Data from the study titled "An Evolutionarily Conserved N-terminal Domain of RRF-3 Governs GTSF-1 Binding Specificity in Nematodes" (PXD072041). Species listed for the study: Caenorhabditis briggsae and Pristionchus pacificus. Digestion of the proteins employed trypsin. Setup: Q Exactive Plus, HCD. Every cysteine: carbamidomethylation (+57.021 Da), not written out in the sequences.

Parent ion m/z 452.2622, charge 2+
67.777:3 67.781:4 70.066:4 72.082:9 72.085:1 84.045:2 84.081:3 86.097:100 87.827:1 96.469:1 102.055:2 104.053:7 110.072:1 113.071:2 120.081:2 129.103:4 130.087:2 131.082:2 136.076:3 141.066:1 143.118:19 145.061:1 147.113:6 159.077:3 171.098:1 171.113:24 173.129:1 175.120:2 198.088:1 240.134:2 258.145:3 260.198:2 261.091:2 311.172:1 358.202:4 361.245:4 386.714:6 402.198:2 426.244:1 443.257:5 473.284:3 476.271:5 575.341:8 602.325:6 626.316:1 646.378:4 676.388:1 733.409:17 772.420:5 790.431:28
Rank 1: LGSAVDTLK
Reliability: secure
Molecular formula: C39H70N10O14
Calculated mass: 902.5073 Da
Mass error: +2.8 ppm
Share of listed intensity explained: 83%
Cleavages seen: 8 of 8
Protein: Comt-4 (WBGene00095626, A0A2A6C3P1)
Position in protein: 127-135
Organism: Pristionchus pacificus
Fragment assignments:
mz,ion
86.097,immonium L/I
790.431,y8
171.113,b2
143.118,a2
733.409,y7
72.082,immonium V
575.341,y5
147.113,y1
386.714,y8-H2O(2+)
772.420,y8-H2O
443.257,precursor-H2O(2+)
476.271,y4
358.202,y7-H2O(2+)
361.245,y3
129.103,y1-H2O
646.378,y6
159.077,SA internal
258.145,b3
84.081,immonium K-NH3
260.198,y2
240.134,b3-H2O
131.082,SA-CO internal
130.087,y1-NH3
145.061,GS internal
141.066,SA-H2O internal
311.172,b4-H2O
626.316,b7-H2O